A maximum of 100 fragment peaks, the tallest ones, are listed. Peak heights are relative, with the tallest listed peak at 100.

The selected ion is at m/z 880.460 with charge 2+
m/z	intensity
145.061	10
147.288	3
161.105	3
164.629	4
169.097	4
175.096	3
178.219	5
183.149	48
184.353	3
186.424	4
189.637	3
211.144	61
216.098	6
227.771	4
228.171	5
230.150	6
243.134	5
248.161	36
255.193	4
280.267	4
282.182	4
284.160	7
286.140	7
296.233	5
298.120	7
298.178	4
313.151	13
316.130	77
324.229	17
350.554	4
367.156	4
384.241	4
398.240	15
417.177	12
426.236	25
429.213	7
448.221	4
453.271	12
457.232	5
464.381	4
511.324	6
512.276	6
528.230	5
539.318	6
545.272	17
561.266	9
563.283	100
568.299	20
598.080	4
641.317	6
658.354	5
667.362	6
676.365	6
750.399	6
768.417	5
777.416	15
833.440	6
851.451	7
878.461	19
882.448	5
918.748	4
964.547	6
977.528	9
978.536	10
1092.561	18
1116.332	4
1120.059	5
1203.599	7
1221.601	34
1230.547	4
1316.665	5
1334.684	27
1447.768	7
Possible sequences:
#1 SGAPLIEDVTTLPW(+31.99)TK - 90%
Theoretical neutral mass: 1758.9040 Da; Backbone bonds with an ion: 12 of 15; Protein match: Hypothetical lipoprotein (Fjoh_0561, A5FMH4); Order taken from the database: S1-G2, P13-W14, T15-K16
Peak labels: 145.061 -> b2, 169.097 -> AP internal, 183.149 -> PL-28 internal, 211.144 -> PL internal, 216.098 -> b3, 230.150 -> y2-18, 243.134 -> IE internal, 248.161 -> y2, 282.182 -> APL internal, 313.151 -> b4, 316.130 -> PW(+31.99) internal, 324.229 -> PLI internal, 398.240 -> a5, 417.177 -> PW(+31.99)T internal, 426.236 -> b5, 429.213 -> LPW(+31.99) internal, 448.221 -> y3-18, 453.271 -> PLIE internal, 457.232 -> IEDV internal, 511.324 -> a6, 539.318 -> b6, 545.272 -> y4-18, 563.283 -> y4, 568.299 -> PLIED internal, 658.354 -> y5-18, 667.362 -> PLIEDV internal, 676.365 -> y5, 777.416 -> y6, 878.461 -> y7, 882.448 -> b9, 977.528 -> y8, 978.536 -> y8 iso1, 1092.561 -> y9, 1203.599 -> y10-18, 1221.601 -> y10, 1316.665 -> y11-18, 1334.684 -> y11, 1447.768 -> y12

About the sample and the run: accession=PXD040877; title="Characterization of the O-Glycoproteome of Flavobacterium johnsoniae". The analysed material came from Flavobacterium johnsoniae UW101. The sample: strain: UW101; extract: SDS-PAGE gel bands, trypsin digest. The protein sample was treated with trypsin for digestion. Measurements were performed with Orbitrap Fusion Lumos as the instrument.